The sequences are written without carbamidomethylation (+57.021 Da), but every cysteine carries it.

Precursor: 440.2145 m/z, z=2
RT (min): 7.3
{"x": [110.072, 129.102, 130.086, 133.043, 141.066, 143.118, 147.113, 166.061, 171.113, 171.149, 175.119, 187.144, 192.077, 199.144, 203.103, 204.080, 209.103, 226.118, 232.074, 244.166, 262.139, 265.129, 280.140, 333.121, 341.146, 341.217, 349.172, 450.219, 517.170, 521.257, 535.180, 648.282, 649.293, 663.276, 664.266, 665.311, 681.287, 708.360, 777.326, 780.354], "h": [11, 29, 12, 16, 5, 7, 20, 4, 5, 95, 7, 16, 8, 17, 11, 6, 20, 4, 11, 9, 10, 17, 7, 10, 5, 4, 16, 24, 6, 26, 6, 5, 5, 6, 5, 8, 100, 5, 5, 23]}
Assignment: VVCATSDK, almost certain
Mods: only the fixed ones
Chemical formula: C35H62N10O14S
Calculated mass: 878.4168 Da
Error: -2.6 ppm
Share of listed intensity explained: 71%
Cleavages seen: 7 of 7
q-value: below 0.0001
Measured neutral mass: 878.414 Da
Residues whose order the peaks leave open: none
Fragment ions:
y1: 147.113
y2: 262.139
y3: 349.172
y4: 450.219
y5: 521.257
y6: 681.287
y6++: 341.146
y7: 780.354
b2: 199.144
y1-H2O: 129.102
y1-NH3: 130.086
y6-H2O: 663.276
y6-NH3: 664.266
a2: 171.149
internal CA-CO: 204.080
internal CA: 232.074
internal CAT: 333.121
immonium C(cam): 133.043

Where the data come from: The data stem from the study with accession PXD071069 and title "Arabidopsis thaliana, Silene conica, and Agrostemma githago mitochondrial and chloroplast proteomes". The study asks how loss of mitochondrial tRNA and ribosomal protein genes has reshaped the mitochondrial translation machinery, by comparing proteomes of purified mitochondria, purified chloroplasts and total leaf tissue across flowering plants with different mitochondrial gene content. Two biological replicates were taken per species and sample type. This subset holds the Arabidopsis thaliana purified chloroplast replicates. Sample details: organism: Arabidopsis thaliana; strain: Col-0; material: purified chloroplasts from rosette leaves; time: about 9 weeks after sowing; medium: potting mix, short day (10 h light); extract: PreOmics iST lysis, S-trap tryptic digest. Cleaved with trypsin. The instrument was Q Exactive HF, and the fragmentation method was HCD.